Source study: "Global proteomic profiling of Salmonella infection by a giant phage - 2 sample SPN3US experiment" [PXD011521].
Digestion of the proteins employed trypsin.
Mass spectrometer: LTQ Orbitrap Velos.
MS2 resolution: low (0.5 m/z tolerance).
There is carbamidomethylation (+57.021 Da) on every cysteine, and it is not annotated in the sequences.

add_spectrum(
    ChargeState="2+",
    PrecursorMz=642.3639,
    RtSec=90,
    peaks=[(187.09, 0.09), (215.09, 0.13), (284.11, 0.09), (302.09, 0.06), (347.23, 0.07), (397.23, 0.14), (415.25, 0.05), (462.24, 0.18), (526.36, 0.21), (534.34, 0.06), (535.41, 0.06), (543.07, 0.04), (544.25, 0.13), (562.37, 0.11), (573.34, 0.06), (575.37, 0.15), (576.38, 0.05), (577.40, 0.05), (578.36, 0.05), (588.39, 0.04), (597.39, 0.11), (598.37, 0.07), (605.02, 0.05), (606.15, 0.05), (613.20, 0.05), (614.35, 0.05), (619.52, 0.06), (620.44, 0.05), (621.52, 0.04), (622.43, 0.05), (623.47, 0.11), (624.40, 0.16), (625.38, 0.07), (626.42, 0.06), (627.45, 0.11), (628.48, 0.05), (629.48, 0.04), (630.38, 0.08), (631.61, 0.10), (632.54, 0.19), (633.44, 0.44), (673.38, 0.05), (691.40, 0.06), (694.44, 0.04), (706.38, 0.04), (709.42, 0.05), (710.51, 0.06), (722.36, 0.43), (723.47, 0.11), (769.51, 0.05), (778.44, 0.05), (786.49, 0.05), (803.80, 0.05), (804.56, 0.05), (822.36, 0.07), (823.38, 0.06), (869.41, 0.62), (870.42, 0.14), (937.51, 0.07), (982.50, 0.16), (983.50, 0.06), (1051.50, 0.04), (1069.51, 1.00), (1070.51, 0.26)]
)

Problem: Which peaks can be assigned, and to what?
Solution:
187.09,a2+
215.09,b2+
284.11,b3-H2O+
302.09,b3+
347.23,y3+
397.23,b4-H2O+
415.25,b4+
462.24,y4+
526.36,y9-H2O++
535.41,y9++
544.25,b5-H2O+
562.37,b5+
575.37,y5+
576.38,y5+ isotope
633.44,precursor-H2O++
691.40,b6-H2O+
709.42,b6+
722.36,y6+
723.47,y6+ isotope
804.56,b7-H2O+
822.36,b7+
869.41,y7+
870.42,y7+ isotope
937.51,b8+
982.50,y8+
983.50,y8+ isotope
1051.50,y9-H2O+
1069.51,y9+
1070.51,y9+ isotope

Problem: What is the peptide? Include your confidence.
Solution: TLSLFFIDSIK - confident

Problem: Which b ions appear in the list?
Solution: b2, b3, b4, b5, b6, b7 and b8.

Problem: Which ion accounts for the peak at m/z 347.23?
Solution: Ion y3+ is the peak at m/z 347.23: the last 3 residues (SIK), charge 1+.

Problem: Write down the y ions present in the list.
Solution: y3, y4, y5, y6, y7, y8 and y9.